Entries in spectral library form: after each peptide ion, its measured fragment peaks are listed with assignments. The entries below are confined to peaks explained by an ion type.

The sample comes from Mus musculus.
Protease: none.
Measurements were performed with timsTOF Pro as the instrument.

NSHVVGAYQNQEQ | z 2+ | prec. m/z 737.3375
[
321.126 [155] (b3-H2O)
339.139 [167] (b3)
438.206 [441] (b4)
500.201 [173] (y4-H2O)
518.228 [169] (y4)
537.274 [565] (b5)
599.773 [232] (b11++)
655.780 [166] (b12-NH3++)
665.328 [999] (b7)
809.333 [134] (y6)
828.389 [651] (b8)
956.451 [583] (b9)
1053.479 [207] (b10-NH3)
1070.482 [406] (b10)
1198.530 [169] (b11)
1199.533 [215] (b11 iso1)
1327.619 [597] (b12)
]
Match probability: 0.99